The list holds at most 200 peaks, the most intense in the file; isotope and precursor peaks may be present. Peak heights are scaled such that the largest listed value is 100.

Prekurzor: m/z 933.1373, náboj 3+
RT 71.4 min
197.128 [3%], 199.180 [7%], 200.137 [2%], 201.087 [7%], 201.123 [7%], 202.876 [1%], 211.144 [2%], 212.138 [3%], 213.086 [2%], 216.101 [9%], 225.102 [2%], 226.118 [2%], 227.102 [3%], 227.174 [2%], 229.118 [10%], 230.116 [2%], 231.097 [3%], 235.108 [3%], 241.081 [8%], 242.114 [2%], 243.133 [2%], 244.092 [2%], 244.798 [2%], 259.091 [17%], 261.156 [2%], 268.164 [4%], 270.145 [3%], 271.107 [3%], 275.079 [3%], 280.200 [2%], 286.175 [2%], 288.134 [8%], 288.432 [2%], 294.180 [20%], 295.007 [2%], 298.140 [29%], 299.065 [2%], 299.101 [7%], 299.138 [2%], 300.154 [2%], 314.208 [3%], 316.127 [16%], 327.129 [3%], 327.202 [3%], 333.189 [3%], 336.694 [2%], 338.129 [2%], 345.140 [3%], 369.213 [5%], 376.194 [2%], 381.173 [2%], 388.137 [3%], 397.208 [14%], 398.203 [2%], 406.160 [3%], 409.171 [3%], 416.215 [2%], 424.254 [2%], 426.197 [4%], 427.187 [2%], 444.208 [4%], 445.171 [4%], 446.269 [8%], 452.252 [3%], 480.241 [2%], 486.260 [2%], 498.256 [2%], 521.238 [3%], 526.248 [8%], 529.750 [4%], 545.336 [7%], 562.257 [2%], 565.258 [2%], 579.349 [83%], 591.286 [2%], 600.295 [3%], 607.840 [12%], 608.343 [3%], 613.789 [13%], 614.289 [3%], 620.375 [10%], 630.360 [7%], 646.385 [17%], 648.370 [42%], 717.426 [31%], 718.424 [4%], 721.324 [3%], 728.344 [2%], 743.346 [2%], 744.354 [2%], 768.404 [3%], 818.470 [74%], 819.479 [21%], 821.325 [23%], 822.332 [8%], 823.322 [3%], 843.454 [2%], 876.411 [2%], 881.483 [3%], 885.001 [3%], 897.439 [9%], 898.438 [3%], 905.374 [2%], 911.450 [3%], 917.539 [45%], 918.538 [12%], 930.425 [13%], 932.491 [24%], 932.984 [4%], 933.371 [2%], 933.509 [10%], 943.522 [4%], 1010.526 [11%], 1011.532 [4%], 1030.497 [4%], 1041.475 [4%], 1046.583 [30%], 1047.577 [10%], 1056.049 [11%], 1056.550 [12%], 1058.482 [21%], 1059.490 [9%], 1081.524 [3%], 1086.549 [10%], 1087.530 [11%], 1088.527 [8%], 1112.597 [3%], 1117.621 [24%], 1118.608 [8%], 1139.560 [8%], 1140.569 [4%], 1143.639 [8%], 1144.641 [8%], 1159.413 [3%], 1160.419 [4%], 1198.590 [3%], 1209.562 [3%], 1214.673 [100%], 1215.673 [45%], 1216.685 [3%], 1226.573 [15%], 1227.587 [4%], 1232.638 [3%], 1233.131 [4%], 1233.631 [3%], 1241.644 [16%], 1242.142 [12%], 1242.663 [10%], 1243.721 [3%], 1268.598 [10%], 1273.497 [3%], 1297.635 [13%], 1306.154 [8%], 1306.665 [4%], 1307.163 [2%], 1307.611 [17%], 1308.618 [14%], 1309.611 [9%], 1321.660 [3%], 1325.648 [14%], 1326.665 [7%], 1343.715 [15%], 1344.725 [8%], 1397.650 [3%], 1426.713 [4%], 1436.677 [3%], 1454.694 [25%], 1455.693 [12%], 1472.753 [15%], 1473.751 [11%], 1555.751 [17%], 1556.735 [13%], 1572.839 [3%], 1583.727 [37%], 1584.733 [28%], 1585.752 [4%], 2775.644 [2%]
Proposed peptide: WEEELSRQPAVEEPAEVTATVLASR
Conf.: 99%
Modifications: none | Molecular formula: C121H193N33O43 | Error: -1.0 ppm | Cleavages seen: 20 of 24 | Species: Homo sapiens
Peak identities:
m/z 201.087: internal AE
m/z 201.123: internal LS
m/z 226.118: internal QP
m/z 227.102: internal EP
m/z 229.118: internal VE
m/z 231.097: internal EE-CO
m/z 241.081: internal EE-H2O
m/z 243.133: internal EL
m/z 259.091: internal EE
m/z 268.164: internal PAV
m/z 288.134: a2
m/z 298.140: internal EPA
m/z 300.154: internal AVE
m/z 314.208: internal TVL
m/z 316.127: b2
m/z 333.189: y3
m/z 388.137: internal EEE
m/z 397.208: internal PAVE
m/z 445.171: b3
m/z 446.269: y4
m/z 498.256: internal PAEVT
m/z 521.238: b8-NH3 2+
m/z 526.248: internal PAVEE
m/z 529.750: b8 2+
m/z 545.336: y5
m/z 607.840: y12 2+
m/z 608.343: y12 2+ isotope
m/z 613.789: b10 2+
m/z 614.289: b10 2+ isotope
m/z 646.385: y6
m/z 717.426: y7
m/z 718.424: y7 isotope
m/z 818.470: y8
m/z 819.479: y8 isotope
m/z 876.411: b15 2+
m/z 917.539: y9
m/z 918.538: y9 isotope
m/z 930.425: b7
m/z 1030.497: a8
m/z 1041.475: b8-NH3
m/z 1046.583: y10
m/z 1056.049: y20 2+
m/z 1056.550: y20 2+ isotope
m/z 1058.482: b8
m/z 1059.490: b8 isotope
m/z 1112.597: y21 2+
m/z 1117.621: y11
m/z 1209.562: b10-NH3
m/z 1214.673: y12
m/z 1215.673: y12 isotope
m/z 1216.685: y12 2nd isotope
m/z 1226.573: b10
m/z 1227.587: b10 isotope
m/z 1232.638: y23-H2O 2+
m/z 1233.131: y23-H2O 2+ isotope
m/z 1233.631: y23-H2O 2+ 2nd isotope
m/z 1241.644: y23 2+
m/z 1242.142: y23 2+ isotope
m/z 1297.635: y24-NH3 2+
m/z 1306.154: y24 2+
m/z 1306.665: y24 2+ isotope
m/z 1307.163: y24 2+ 2nd isotope
m/z 1307.611: b11-H2O
m/z 1308.618: b11-H2O isotope
m/z 1309.611: b11-H2O 2nd isotope
m/z 1325.648: b11
m/z 1343.715: y13
m/z 1344.725: y13 isotope
m/z 1436.677: b12-H2O
m/z 1454.694: b12
m/z 1455.693: b12 isotope
m/z 1472.753: y14
m/z 1473.751: y14 isotope
m/z 1583.727: b13
m/z 1584.733: b13 isotope

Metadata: The specimen is from Homo sapiens. Proteomic study of a single rheumatoid arthritis patient with inadequate response to DMARDs, sampled before and after 4 months of IL6 receptor inhibition with tocilizumab. Five leukocyte populations (CD14, CD4, CD8, CD19, CD56) were isolated by positive enrichment and profiled, with three replicate runs per population and time point. Conditions of this sample: clinical group: rheumatoid arthritis; material: CD4+ T cells; treatment: tocilizumab; time: 4 months; method: LC-MS/MS Q Exactive. The peptides come from proteins digested with trypsin. Dissociation method: HCD.